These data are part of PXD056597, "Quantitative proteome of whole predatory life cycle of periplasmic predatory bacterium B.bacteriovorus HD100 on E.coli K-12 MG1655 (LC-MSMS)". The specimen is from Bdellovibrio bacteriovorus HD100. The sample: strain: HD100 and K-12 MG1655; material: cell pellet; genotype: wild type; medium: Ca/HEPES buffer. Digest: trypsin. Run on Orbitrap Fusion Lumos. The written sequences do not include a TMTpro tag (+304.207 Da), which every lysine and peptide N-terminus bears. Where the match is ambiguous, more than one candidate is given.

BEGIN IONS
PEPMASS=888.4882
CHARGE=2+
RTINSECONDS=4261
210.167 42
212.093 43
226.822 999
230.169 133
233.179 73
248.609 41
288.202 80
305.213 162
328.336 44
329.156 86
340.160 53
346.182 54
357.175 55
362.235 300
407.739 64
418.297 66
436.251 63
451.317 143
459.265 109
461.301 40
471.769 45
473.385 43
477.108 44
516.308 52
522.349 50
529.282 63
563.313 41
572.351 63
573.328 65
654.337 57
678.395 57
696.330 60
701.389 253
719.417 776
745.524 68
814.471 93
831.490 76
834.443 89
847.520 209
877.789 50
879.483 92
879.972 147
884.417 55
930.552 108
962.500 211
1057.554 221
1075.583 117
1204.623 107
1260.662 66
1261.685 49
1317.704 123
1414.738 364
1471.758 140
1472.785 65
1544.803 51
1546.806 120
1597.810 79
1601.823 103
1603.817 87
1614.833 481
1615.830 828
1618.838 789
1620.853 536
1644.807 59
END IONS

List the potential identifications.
{"GPGGQIGADFIINGR": "99%"}

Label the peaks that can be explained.
y3 at 346.182, y4 at 459.265, y5 at 572.351, y6 at 719.417, y7 at 834.443, y9 at 962.500, y10 at 1075.583, y12 at 1260.662, y14 at 1414.738, b1 at 362.235, b3 at 516.308, b4 at 573.328, b5 at 701.389, b6 at 814.471, b9 at 1057.554, b10 at 1204.623, b11 at 1317.704, y3-NH3 at 329.156, parent-H2O(2+) at 879.483, parent-NH3(2+) at 879.972, internal PGGQ at 340.160, internal IGAD at 357.175, tag ion at 305.213